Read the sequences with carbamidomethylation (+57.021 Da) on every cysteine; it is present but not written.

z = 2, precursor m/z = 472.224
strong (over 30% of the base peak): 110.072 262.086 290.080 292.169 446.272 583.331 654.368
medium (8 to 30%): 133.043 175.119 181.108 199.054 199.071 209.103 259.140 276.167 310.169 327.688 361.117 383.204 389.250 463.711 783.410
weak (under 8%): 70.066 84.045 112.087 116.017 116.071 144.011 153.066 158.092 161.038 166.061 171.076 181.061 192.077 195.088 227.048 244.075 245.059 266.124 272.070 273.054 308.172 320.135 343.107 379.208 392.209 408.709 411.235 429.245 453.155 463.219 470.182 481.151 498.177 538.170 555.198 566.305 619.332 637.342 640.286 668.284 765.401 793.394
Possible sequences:
1. CEAHGITR (99%)
Chemical formula: C37H62N14O13S
Bond coverage: 7 of 7
Interpreted peaks:
ion	m/z
y1	175.119
y2	276.167
y3	389.250
y4	446.272
y5	583.331
y5²⁺	292.169
y6	654.368
y6²⁺	327.688
y7	783.410
y7²⁺	392.209
b2	290.080
b3	361.117
b4	498.177
b5	555.198
b6	668.284
y1-NH3	158.092
y2-NH3	259.140
y4-NH3	429.245
y5-NH3	566.305
y6-NH3	637.342
y7-H2O	765.401
y7-H2O²⁺	383.204
b2-H2O	272.070
b3-H2O	343.107
a1	133.043
a2	262.086
a4	470.182
a6	640.286
prec-H2O²⁺	463.219
prec-NH3²⁺	463.711
int. AH-CO	181.108
int. HG	195.088
int. AH	209.103
int. AHG	266.124
int. HGI	308.172
int. AHGI	379.208
imm. E-H2O	84.045
imm. H	110.072
imm. R-NH3	112.087

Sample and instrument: organism=Rattus norvegicus. Sample conditions: method: nanoLC-MS/MS, data-dependent acquisition, label-free. The protease here was trypsin.